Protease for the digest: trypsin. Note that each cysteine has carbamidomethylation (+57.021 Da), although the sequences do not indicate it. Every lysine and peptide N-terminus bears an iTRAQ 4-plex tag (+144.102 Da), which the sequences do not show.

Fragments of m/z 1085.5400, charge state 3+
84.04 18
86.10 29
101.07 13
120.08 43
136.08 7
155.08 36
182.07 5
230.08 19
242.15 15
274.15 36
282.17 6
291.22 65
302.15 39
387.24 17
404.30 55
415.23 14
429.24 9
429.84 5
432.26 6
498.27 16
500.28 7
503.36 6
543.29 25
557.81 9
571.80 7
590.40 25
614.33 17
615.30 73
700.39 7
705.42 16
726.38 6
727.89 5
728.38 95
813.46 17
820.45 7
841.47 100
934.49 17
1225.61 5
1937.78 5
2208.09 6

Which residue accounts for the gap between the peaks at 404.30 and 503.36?
Delta = 99.06; match: valine (V) (residue mass 99.07).

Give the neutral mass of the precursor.
The m/z less the proton mass (1.00728), all multiplied by 3, is 3253.598 Da.

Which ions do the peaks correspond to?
{"b6": 841.47, "b5": 728.38, "b4": 615.30, "y1": 291.22, "y2": 404.30, "immonium F": 120.08, "internal PGF": 302.15, "internal PG": 155.08, "immonium L/I": 86.10, "internal PGFLQ": 543.29, "y4": 590.40, "internal ND": 230.08, "immonium Q-NH3": 84.04, "internal PGFLQA": 614.33, "y7": 934.49, "b8^2": 498.27, "y5": 705.42, "internal LQ": 242.15, "internal LPGF": 415.23, "immonium Q": 101.07, "b2": 429.24, "a5": 700.39, "b3": 500.28, "b9^2": 571.80, "y6": 820.45, "immonium Y": 136.08, "b1": 282.17, "y3": 503.36, "b12^2": 727.89, "y9": 1225.61}

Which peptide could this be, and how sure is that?
HFADLLPGFLQAVNDSCYQNDDSVLK
Confidence: 99%

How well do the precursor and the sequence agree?
The error is +0.7 ppm, given a calculated m/z of 1085.5392.

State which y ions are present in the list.
y1, y2, y3, y4, y5, y6, y7 and y9.

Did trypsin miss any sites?
None.